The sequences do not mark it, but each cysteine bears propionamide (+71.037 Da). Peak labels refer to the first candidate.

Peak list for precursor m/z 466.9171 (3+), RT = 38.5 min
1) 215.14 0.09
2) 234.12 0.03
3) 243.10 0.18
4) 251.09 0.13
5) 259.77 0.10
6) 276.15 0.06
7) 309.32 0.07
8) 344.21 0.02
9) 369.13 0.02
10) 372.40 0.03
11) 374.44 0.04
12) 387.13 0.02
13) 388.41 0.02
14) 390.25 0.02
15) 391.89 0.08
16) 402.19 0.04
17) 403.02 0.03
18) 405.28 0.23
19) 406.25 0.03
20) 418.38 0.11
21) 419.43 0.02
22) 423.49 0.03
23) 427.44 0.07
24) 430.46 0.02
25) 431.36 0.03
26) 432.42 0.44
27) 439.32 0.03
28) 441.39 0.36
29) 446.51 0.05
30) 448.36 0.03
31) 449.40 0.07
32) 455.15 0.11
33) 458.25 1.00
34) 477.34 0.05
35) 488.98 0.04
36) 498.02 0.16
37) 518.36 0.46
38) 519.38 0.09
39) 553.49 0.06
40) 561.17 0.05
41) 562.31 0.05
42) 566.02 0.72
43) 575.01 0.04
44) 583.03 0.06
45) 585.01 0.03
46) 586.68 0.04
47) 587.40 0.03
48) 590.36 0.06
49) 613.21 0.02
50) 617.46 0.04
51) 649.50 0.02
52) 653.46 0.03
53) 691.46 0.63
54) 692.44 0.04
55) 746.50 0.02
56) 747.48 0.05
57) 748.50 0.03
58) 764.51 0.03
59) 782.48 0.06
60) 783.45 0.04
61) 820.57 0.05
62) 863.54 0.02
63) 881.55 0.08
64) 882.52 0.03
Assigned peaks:
m/z 276.15: y2
m/z 405.28: y3
m/z 518.36: y4
m/z 259.77: y4 2+
m/z 617.46: y5
m/z 575.01: y10 2+
m/z 251.09: b2
m/z 782.48: b7
m/z 881.55: b8
m/z 441.39: b8 2+
m/z 498.02: b9 2+
m/z 566.02: y10-H2O 2+
m/z 477.34: b4-H2O
m/z 863.54: b8-H2O
m/z 432.42: b8-H2O 2+
m/z 406.25: y3 iso1
m/z 519.38: y4 iso1
m/z 783.45: b7 iso1
m/z 882.52: b8 iso1
Candidates, best first:
- IHPFEGTVIETR	firm, 99%
Molecular formula: C63H99N17O19 | Monoisotopic mass: 1397.7303 Da | Residues whose order the peaks leave open: I1-H2, P3-T7, T11-R12

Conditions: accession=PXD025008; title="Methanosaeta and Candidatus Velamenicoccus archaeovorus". Sample details: run type: fraction series; organism: Methanosaeta and Candidatus Velamenicoccus archaeovorus (enrichment culture); material: cells; medium: methanogenic medium with limonene as carbon source; fraction: gel slice 10. The proteins were cleaved with trypsin. Recorded with CID fragmentation (instrument: LTQ Orbitrap Velos). Fragments were measured at unit resolution, so match them within 0.5 m/z.